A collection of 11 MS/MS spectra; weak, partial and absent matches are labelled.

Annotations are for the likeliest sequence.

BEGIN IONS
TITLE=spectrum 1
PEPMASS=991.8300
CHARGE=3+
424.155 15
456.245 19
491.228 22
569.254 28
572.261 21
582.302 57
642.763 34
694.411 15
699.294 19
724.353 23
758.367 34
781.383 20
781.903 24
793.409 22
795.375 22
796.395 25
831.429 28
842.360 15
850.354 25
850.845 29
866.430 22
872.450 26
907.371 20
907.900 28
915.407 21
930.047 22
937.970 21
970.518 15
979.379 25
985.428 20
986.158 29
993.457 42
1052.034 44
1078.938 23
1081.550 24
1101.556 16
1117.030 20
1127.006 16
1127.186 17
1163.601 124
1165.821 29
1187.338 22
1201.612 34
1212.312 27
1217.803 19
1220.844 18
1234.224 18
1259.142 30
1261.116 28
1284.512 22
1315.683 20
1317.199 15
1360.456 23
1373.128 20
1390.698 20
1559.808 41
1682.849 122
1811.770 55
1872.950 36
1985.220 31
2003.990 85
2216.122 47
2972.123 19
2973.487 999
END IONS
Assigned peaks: 491.228 = y4 | 1390.698 = y12 | 1872.950 = y16 | 2003.990 = y17 +M | 1052.034 = y18 2+ +V | 2216.122 = y19 +L | 1201.612 = y21 2+ +SV | 1259.142 = y22 2+ +N[+0.9840] | 1315.683 = y23 2+ +L | 572.261 = b5 | 758.367 = b7 +SV | 970.518 = b9 +LV | 1101.556 = b10 +M | 1682.849 = b15 | 986.158 = precursor-NH3 3+ | 2973.487 = precursor
Best candidate: LN[+0.9840]DLN[+0.9840]SVLVMPTFHVPFTDLQVPSC[+57.0215]K
Certainty: 0.85
Other candidates: n/a

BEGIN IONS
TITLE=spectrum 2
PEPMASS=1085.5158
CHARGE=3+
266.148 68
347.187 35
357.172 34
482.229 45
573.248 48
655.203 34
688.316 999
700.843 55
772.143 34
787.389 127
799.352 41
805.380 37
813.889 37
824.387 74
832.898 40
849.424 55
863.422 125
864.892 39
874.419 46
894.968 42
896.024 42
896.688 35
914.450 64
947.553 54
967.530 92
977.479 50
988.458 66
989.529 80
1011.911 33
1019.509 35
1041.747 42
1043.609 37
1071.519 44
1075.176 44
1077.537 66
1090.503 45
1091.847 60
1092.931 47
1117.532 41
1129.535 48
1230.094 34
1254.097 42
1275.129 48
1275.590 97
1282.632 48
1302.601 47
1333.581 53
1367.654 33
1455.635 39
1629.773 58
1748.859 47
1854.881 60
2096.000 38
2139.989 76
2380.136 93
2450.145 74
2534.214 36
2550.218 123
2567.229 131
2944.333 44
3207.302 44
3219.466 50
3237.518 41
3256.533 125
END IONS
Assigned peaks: 688.316 = y6 | 787.389 = y7 +V | 874.419 = y8 +S | 988.458 = y9 +N | 700.843 = y13 2+ | 1282.632 = b11 | 813.889 = b14 2+ +TDQ | 863.422 = b15 2+ +V | 1854.881 = b16 +E | 977.479 = b17 2+ +V | 2567.229 = b23 | 573.248 = y5-H2O | 266.148 = b2-NH3 | 805.380 = b14-NH3 2+ | 2450.145 = b22-H2O | 2550.218 = b23-NH3
Best candidate: [+26.0157]-QKQEEESLGQVTDQVEVNAQNSVPDEEAK
Certainty: 0.35
Other candidates: n/a

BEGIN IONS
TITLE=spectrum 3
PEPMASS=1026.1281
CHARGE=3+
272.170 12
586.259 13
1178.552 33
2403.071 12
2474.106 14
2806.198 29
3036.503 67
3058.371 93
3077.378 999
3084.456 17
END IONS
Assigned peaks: 1178.552 = y10 | 2403.071 = y21 | 2474.106 = y22 +A | 586.259 = b6-NH3
Best candidate: QGFGNVATN[+0.9840]TDGKNYC[+57.0215]GLPGEYWLGNDK
Certainty: 0.25
Other candidates: QGFGNVATNTDGKN[+0.9840]YC[+57.0215]GLPGEYWLGNDK (0.25)
These differ only in where the modification sits.

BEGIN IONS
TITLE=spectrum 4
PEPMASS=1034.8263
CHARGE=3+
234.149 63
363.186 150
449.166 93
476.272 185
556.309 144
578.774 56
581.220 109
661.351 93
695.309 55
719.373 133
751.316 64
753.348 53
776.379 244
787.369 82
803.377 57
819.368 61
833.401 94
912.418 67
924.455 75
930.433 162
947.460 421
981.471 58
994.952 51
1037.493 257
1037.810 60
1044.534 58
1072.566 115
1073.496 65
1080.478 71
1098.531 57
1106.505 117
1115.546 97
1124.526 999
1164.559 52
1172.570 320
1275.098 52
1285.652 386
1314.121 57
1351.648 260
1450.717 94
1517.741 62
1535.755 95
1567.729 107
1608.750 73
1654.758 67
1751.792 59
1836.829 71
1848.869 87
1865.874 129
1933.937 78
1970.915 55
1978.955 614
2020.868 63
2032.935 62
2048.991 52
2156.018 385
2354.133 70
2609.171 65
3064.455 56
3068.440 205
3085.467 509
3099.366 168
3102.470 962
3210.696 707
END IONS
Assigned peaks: 234.149 = y2 +SK | 363.186 = y3 +E | 476.272 = y4 +L | 661.351 = y6 +NA | 776.379 = y7 +N[+0.9840] | 1037.493 = y9 +NF | 1124.526 = y10 +S | 1351.648 = y12 +NI | 1567.729 = y14 +SE | 1654.758 = y15 +S | 2156.018 = y20 | 556.309 = b5 | 719.373 = b6 +Y | 947.460 = b8 +NN | 1115.546 = b10 +PA | 1172.570 = b11 +G | 1285.652 = b12 +L | 1535.755 = b14 +YS | 1865.874 = b17 +SEN | 1978.955 = b18 +I | 1106.505 = y10-H2O | 819.368 = y15-NH3 2+ | 1970.915 = y18-NH3 | 930.433 = b8-NH3 | 1098.531 = b10-NH3 | 1517.741 = b14-H2O | 2609.171 = b24-H2O | 3102.470 = precursor
Best candidate: VITNQYNNPAGLYSSENISNFN[+0.9840]NALESK
Certainty: 0.95
Other candidates: n/a

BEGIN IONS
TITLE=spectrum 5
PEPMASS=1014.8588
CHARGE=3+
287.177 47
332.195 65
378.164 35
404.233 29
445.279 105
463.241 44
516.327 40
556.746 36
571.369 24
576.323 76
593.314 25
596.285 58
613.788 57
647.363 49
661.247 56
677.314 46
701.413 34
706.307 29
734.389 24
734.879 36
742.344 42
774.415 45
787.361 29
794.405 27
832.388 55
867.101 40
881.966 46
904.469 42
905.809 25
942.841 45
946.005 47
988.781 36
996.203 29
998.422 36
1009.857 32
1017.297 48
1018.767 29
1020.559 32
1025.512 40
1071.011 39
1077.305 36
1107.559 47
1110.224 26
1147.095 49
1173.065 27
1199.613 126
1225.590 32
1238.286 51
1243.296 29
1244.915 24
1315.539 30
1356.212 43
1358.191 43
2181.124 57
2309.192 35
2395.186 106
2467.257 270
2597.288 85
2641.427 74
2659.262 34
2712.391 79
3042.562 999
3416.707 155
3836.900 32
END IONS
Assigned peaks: 701.413 = y6 | 2181.124 = y19 | 2309.192 = y20 +Q | 2467.257 = y22 +AS | 1356.212 = y24 2+ +LM | 904.469 = y24 3+ | 332.195 = b3 +AFL | 445.279 = b4 +L | 576.323 = b5 +M | 647.363 = b6 +A | 734.389 = b7 +S | 1025.512 = b9 +QY | 1225.590 = y22-NH3 2+ | 3042.562 = precursor
Best candidate: AFLLMASQYQQPHEN[+0.9840]DVAALLKPISEK
Certainty: 0.45
Other candidates: AFLLMASQYQ[+0.9840]QPHENDVAALLKPISEK (0.20); AFLLMASQYQQ[+0.9840]PHENDVAALLKPISEK (0.20)
These differ only in where the modification sits.

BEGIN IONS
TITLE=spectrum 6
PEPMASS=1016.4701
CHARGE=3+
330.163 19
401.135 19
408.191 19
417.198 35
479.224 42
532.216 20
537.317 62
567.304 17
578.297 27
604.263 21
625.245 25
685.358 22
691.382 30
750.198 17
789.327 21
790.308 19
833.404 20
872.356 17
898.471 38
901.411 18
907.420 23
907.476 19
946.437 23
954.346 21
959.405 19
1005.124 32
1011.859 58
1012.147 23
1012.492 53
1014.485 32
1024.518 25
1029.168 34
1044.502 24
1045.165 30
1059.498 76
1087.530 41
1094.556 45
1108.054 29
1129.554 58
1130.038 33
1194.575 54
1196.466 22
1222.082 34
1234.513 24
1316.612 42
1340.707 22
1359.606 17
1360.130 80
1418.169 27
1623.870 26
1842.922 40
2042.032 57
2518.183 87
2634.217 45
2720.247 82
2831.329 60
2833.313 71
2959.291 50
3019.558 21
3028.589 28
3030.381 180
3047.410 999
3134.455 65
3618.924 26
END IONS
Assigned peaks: 1842.922 = y16 | 2042.032 = y18 +QA | 1129.554 = y20 2+ +SE | 1359.606 = y24 2+ | 2831.329 = y25 +I | 330.163 = b3 +TN[+0.9840]I | 417.198 = b4 +S | 532.216 = b5 +D | 790.308 = b7 +EE | 1012.492 = y18-H2O 2+ | 3047.410 = precursor
Best candidate: TN[+0.9840]ISDEESEQATEMLVHNAQNLMQSVK
Certainty: 0.75
Other candidates: n/a

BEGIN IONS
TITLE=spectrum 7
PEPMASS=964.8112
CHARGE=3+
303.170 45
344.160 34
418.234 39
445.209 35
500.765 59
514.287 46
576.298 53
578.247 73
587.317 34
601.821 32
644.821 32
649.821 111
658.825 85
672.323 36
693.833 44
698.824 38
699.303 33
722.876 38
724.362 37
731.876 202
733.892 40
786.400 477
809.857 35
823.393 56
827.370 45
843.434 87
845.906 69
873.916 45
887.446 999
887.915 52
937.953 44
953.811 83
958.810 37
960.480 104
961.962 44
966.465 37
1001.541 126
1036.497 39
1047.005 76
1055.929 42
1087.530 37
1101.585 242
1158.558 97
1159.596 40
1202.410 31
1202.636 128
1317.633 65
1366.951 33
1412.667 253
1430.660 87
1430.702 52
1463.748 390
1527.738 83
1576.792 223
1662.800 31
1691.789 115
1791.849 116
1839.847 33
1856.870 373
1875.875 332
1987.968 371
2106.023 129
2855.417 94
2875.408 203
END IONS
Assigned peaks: 786.400 = y7 | 887.446 = y8 +T | 500.765 = y9 2+ +I | 1101.585 = y10 +T | 1202.636 = y11 +T | 601.821 = y11 2+ | 731.876 = y13 2+ +PY | 1576.792 = y14 +N | 1087.530 = b9 | 1158.558 = b10 +A | 658.825 = b12 2+ +GT | 1430.660 = b13 +N | 1527.738 = b14 +P | 845.906 = b15 2+ +Y | 1791.849 = b16 +T | 672.323 = y6-NH3 | 722.876 = y13-H2O 2+ | 960.480 = y18-NH3 2+ | 587.317 = b5-H2O | 649.821 = b12-H2O 2+ | 1412.667 = b13-H2O | 887.915 = b16-NH3 2+ | 1875.875 = b17-NH3 | 937.953 = b17-H2O 2+ | 1987.968 = b18-H2O | 958.810 = precursor-H2O 3+ | 344.160 = internal AGTN
Best candidate: IVQTYHVN[+0.9840]MAGTNPYTTITPQEIN[+0.9840]GK
Certainty: 0.80
Other candidates: IVQ[+0.9840]TYHVNMAGTNPYTTITPQEIN[+0.9840]GK (0.05)
These differ only in where the modification sits.

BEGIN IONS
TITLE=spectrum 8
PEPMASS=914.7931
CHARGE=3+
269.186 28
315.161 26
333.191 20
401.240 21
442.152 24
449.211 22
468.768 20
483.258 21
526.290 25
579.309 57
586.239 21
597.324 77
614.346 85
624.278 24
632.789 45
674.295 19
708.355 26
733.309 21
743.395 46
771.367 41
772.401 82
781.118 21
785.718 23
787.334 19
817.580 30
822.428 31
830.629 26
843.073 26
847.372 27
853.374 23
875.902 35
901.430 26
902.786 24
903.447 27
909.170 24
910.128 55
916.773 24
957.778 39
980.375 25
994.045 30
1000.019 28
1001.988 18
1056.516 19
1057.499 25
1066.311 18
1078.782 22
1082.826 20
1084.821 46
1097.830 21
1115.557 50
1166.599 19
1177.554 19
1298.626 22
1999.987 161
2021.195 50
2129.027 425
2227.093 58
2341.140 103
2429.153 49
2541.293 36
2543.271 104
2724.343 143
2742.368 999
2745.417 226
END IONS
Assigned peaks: 468.768 = y8 2+ | 772.401 = y13 2+ | 1999.987 = y18 | 2129.027 = y19 +E | 2429.153 = y22 +SNV | 401.240 = b4 | 614.346 = b6 +NV | 743.395 = b7 +E | 1298.626 = b24 2+ | 1056.516 = y19-NH3 2+ | 597.324 = b6-NH3 | 2742.368 = precursor
Best candidate: SLLSNVEGDNAVPMQHNN[-17.0265]RPTQPLK
Certainty: 0.20
Other candidates: SLLSNVEGDNAVPMQHNNRPTQ[-17.0265]PLK (0.05); SLLSNVEGDNAVPMQHN[-17.0265]NRPTQPLK (0.05)
These differ only in where the modification sits.

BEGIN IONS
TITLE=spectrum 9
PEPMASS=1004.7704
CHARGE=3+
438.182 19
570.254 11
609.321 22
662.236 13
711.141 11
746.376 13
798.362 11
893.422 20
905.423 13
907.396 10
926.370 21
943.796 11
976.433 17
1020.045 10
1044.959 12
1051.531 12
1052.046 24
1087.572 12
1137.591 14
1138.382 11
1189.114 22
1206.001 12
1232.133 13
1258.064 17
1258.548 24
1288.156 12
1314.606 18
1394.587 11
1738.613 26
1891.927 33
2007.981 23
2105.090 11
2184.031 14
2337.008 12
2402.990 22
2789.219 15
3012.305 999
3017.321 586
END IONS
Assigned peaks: 609.321 = y5 | 1258.064 = y23 2+ | 1314.606 = y24 2+ +I | 1394.587 = y25 2+ +C[+57.0215] | 3012.305 = precursor
Best candidate: SHC[+57.0215]IAEVENDEMPADLPSLAADFVESK plus a calcium ion in place of two protons (+37.947 Da), site not determined
Certainty: 0.40
Other candidates: n/a

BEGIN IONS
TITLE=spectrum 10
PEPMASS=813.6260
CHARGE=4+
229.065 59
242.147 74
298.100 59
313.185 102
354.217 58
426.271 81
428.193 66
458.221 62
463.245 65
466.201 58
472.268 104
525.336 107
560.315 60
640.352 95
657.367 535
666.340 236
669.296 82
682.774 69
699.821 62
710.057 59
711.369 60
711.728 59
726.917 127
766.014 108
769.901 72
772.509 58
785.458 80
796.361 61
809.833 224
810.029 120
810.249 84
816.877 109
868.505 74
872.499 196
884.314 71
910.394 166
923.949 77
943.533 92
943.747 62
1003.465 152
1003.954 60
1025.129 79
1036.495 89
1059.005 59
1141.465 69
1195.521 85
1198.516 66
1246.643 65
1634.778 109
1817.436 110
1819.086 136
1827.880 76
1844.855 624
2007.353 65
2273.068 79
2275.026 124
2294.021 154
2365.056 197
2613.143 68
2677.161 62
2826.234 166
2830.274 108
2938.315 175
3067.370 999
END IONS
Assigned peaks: 560.315 = y5 | 657.367 = y6 +P | 785.458 = y7 +K | 872.499 = y8 +S | 943.533 = y9 +A | 472.268 = y9 2+ | 666.340 = y12 2+ +SWD | 816.877 = y14 2+ +WD | 2294.021 = y20 | 2365.056 = y21 +A | 2826.234 = y25 | 3067.370 = y28 +GAL | 242.147 = b3 +ALG | 313.185 = b4 +A | 426.271 = b5 +L | 525.336 = b6 +V | 640.352 = y6-NH3 | 428.193 = internal PGLC[+57.0215]
Best candidate: ALGALVDSC[+57.0215]APGLC[+57.0215]PDWDSWDASKPVTNAR and a sodium ion in place of a proton (+21.982 Da), position not fixed by the fragments
Certainty: 0.40
Other candidates: n/a

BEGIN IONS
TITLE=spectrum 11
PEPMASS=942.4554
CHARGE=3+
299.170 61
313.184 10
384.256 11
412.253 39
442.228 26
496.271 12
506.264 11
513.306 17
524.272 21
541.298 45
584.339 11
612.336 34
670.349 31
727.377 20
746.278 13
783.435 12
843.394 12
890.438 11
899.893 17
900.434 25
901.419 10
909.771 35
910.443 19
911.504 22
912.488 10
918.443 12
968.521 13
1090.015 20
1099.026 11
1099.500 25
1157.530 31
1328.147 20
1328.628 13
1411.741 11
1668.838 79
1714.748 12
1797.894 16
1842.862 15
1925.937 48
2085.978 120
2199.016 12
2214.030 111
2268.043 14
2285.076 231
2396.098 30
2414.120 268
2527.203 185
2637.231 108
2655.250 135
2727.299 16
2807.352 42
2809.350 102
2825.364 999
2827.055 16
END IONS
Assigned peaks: 670.349 = y6 | 783.435 = y7 +I | 911.504 = y8 +Q | 1411.741 = y12 | 1668.838 = y14 +PC[+57.0215] | 1797.894 = y15 +E | 1925.937 = y16 +Q | 2085.978 = y17 +C[+57.0215] | 2214.030 = y18 +Q | 2285.076 = y19 +A | 2414.120 = y20 +E | 2527.203 = y21 +L | 2655.250 = y22 +Q | 1328.147 = y22 2+ | 299.170 = b3 +VAQ | 412.253 = b4 +L | 541.298 = b5 +E | 612.336 = b6 +A | 900.434 = b8 +QC[+57.0215] | 1157.530 = b10 +QE | 1714.748 = b14 | 890.438 = y15-H2O 2+ | 1099.026 = y18-NH3 2+ | 2268.043 = y19-NH3 | 2396.098 = y20-H2O | 2637.231 = y22-H2O | 524.272 = b5-NH3 | 899.893 = b15-NH3 2+ | 513.306 = a5 | 584.339 = a6 | 2825.364 = precursor | 442.228 = internal AQLE
Best candidate: VAQLEAQC[+57.0215]QEPC[+57.0215]K[+57.0215]DTVQIHDITGK
Certainty: 0.40
Other candidates: VAQLEAQC[+57.0215]QEPC[+57.0215]KD[+57.0215]TVQIHDITGK (0.30)
These differ only in where the modification sits.

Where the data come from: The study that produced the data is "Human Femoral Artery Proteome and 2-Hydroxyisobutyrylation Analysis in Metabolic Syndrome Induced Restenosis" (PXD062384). The sample material stems from Homo sapiens. The study examines how metabolic syndrome relates to restenosis after stenting in peripheral arterial disease, profiling the proteome and lysine 2-hydroxyisobutyrylation (Khib) in human femoral artery tissue. Whole-proteome and Khib-modified peptide analyses were performed on restenotic vessels from patients with and without metabolic syndrome. The proteins had been digested by trypsin. Note that the instrument was timsTOF Pro. Peaks come from MaxQuant's processed lists, in which most multiply charged fragments are given as 1+.